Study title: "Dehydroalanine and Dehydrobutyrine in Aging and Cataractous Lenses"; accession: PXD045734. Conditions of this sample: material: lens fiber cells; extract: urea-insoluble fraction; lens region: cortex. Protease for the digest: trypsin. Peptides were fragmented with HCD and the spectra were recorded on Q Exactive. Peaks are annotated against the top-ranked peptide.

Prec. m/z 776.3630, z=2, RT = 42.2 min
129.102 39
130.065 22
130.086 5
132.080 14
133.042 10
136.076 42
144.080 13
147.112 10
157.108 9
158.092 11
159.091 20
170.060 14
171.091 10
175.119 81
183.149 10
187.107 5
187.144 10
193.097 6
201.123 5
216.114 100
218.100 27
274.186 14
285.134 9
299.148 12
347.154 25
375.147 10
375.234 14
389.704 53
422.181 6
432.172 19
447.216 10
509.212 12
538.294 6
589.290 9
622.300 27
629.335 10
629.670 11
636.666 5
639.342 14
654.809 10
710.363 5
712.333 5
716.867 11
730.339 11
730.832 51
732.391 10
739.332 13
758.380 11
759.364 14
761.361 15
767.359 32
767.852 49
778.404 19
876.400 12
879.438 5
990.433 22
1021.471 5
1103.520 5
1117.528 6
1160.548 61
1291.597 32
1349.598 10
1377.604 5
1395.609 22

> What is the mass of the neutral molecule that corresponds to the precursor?
1550.711 Da. Working: subtract the proton mass 1.00728 from the m/z, then multiply by 2.

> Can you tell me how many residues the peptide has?
Number of residues: 12.

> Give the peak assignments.
- 175.119: y1 +R
- 422.181: y3 +SC[+57.0215]
- 509.212: y4 +S
- 622.300: y5 +L
- 778.404: y6 +R
- 389.704: y6++
- 447.216: y7++ +D
- 589.290: y10++ +GLN
- 654.809: y11++ +M
- 375.147: b2 +[+57.0215]-WM
- 432.172: b3 +G
- 1377.604: b11
- 157.108: y1-H2O
- 158.092: y1-NH3
- 761.361: y6-NH3
- 876.400: y7-NH3
- 990.433: y8-NH3
- 1103.520: y9-NH3
- 1160.548: y10-NH3
- 1291.597: y11-NH3
- 216.114: a1
- 347.154: a2
- 767.359: parent-H2O++
- 767.852: parent-NH3++
- 201.123: LS internal
- 133.042: immonium C(cam)
- 159.091: immonium W

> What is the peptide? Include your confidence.
[+57.0215]-WMGLNDRLSSC[+57.0215]R
Match probability: 90%

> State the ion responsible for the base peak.
The peak at m/z 216.114 is the ion a1, which here means the first residue (W), charge 1+, minus CO.